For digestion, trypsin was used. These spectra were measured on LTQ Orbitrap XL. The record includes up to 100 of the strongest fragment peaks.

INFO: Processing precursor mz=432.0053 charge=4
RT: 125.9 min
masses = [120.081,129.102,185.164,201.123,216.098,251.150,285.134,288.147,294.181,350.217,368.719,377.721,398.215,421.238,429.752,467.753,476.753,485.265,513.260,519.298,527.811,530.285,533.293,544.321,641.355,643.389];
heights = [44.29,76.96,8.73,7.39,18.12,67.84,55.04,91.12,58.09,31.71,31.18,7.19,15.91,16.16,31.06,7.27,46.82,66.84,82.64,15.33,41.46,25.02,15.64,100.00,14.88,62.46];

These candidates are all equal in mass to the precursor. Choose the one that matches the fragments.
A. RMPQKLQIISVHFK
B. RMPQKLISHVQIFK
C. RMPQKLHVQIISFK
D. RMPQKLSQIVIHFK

Answer: D, RMPQKLSQIVIHFK. The b and y ions that match come to 5 for A, 6 for B, 5 for C and 9 for D.

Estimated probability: 99%
What each peak is:
544.321	y4
288.147	b2
513.260	b4
129.102	y1-18
251.150	internal-IH
485.265	b8^2+
643.389	y5
294.181	y2
285.134	internal-HF
476.753	b8-17^2+
120.081	immonium F
350.217	internal-VIH
368.719	b6-18^2+
216.098	internal-SQ
421.238	b7^2+
398.215	internal-IHF
533.293	b9-17^2+
641.355	b5
201.123	internal-LS
377.721	b6^2+